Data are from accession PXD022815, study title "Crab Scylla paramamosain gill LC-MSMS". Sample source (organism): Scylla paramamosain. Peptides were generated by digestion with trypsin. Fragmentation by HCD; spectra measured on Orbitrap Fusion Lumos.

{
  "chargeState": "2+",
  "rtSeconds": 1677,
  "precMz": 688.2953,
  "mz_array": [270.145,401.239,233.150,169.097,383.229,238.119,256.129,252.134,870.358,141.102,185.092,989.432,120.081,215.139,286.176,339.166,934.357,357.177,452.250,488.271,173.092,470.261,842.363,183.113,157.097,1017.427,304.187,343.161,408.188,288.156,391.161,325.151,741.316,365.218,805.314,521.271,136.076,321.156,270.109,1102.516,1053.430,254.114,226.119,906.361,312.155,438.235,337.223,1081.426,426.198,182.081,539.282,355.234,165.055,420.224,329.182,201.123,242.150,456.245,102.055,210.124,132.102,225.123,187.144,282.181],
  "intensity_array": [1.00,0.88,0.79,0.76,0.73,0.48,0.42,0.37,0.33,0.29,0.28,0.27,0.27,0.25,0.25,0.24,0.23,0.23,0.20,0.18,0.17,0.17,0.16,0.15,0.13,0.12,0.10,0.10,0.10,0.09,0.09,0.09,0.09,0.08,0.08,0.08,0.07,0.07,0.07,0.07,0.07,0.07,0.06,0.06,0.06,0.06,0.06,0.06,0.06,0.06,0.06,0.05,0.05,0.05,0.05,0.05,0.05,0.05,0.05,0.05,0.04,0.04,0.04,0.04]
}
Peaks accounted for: 182.081 (y1), 805.314 (b6), 934.357 (b7), 1081.426 (b8), 741.316 (b6-CH4SO), 870.358 (b7-CH4SO), 1017.427 (b8-CH4SO), 102.055 (a1), 906.361 (a7), 1053.430 (a8), 120.081 (immonium F), 136.076 (immonium Y)
ID: ERM[Oxidation]NEEEFIY [0.45]